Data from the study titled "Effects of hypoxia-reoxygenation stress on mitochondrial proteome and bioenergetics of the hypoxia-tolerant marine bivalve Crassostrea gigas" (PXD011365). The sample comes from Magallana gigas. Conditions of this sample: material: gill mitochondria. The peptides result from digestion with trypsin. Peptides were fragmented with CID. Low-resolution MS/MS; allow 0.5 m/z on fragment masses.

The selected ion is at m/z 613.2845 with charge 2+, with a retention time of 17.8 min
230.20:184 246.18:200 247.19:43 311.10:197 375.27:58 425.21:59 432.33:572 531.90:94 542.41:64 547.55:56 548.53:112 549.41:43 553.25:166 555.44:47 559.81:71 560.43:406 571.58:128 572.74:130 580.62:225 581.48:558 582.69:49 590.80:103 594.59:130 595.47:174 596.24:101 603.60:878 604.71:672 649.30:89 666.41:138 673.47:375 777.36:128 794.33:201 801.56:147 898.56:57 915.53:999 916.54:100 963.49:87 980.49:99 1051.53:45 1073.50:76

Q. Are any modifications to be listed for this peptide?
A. Yes. Mods: oxidation on M2.

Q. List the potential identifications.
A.
1. YM(ox)NQLQGEAR [firm, 99%]

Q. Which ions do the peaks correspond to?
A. y8 at 915.53, y4 at 432.33, y5 at 560.43, y6 at 673.47, b6 at 794.33, y2 at 246.18, b2 at 311.10, b4 at 553.25, y7 at 801.56, b5 at 666.41, b6-17 at 777.36, y8 isotope at 916.54, b8 at 980.49, y9^2+ at 531.90, b5-17 at 649.30, b8-17 at 963.49, y5-18 at 542.41, b3 at 425.21, y3 at 375.27, y8-17 at 898.56, b9 at 1051.53

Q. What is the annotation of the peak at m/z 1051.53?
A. The ion at m/z 1051.53 is b9, corresponding to the first 9 residues (YMNQLQGEA), charge 1+.

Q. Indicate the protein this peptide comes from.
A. MICOS complex subunit MIC60 (A0A8W8IMY3), residues 646 to 655 (shared; other genes: 5).